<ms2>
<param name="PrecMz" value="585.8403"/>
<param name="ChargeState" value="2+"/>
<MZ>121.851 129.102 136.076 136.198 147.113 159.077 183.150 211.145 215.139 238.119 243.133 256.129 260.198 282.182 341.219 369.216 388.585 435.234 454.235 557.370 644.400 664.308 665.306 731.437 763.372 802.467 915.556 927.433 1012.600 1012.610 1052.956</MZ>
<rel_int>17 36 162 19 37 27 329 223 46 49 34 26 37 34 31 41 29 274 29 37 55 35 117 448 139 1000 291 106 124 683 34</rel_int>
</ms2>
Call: ASPLASSPTVIK
Estimated probability: 0.99
Chemical formula: C52H91N13O17
Theoretical neutral mass: 1169.6656 Da
Organism: Trichoplusia ni
Residues whose order the peaks leave open: A1-S2, P8-V10
Fragment matches: 147.113 = y1 +K | 260.198 = y2 +I | 557.370 = y5 +PTV | 644.400 = y6 +S | 731.437 = y7 +S | 802.467 = y8 +A | 915.556 = y9 +L | 1012.600 = y10 +P | 159.077 = b2 +AS | 256.129 = b3 +P | 369.216 = b4 +L | 129.102 = y1-H2O | 238.119 = b3-H2O | 341.219 = a4 | 183.150 = int PL-CO | 211.145 = int PL | 282.182 = int PLA

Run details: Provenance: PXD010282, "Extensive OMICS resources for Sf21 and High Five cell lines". The study covers Spodoptera frugiperda and Trichoplusia ni. Sample details: strain: High Five; material: cells; extract: tryptic peptides, high pH reversed-phase prefractionated; method: MaxQuant Andromeda peak list, HCD FTMS. The protein sample was treated with trypsin for digestion. Multiply charged fragments may be listed at their singly charged m/z, since the data were charge-deconvoluted.